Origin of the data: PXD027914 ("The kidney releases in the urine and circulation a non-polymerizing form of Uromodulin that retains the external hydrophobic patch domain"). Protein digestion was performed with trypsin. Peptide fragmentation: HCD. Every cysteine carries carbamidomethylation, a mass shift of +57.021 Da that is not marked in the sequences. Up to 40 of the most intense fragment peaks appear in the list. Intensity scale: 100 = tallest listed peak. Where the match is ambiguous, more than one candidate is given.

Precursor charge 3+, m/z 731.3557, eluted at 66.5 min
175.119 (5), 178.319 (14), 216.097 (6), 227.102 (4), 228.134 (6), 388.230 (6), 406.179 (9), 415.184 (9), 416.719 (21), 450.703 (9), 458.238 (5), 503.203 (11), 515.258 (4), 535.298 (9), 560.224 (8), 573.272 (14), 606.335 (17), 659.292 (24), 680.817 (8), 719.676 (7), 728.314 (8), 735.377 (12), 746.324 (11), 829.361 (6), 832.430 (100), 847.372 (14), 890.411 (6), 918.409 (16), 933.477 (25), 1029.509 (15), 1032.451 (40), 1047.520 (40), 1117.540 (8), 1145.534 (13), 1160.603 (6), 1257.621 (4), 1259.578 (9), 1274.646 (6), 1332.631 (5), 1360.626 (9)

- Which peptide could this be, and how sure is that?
  RCADGVSTANLNTPEAFAAAR 99%

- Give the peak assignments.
  832.430 -> y8, 1032.451 -> b10, 1047.520 -> y10, 933.477 -> y9, 659.292 -> b6, 416.719 -> y8++, 606.335 -> y6, 918.409 -> b9, 1029.509 -> y10-H2O, 847.372 -> b8, 573.272 -> b11++, 1145.534 -> b11, 735.377 -> y7, 503.203 -> b4, 746.324 -> b7, 535.298 -> y5, 450.703 -> b9-H2O++, 415.184 -> b8-H2O++, 1259.578 -> b12, 1360.626 -> b13, 1117.540 -> a11, 560.224 -> b5, 728.314 -> b7-H2O, 680.817 -> b13++, 388.230 -> y4, 1274.646 -> y12, 890.411 -> a9, 829.361 -> b8-H2O, 216.097 -> internal NT, 228.134 -> internal NL, 1160.603 -> y11, 1332.631 -> a13, 175.119 -> y1, 458.238 -> y9-H2O++, 1257.621 -> y12-NH3, 227.102 -> internal PE, 515.258 -> y10-H2O++

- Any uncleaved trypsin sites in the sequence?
  1 skipped, after R1.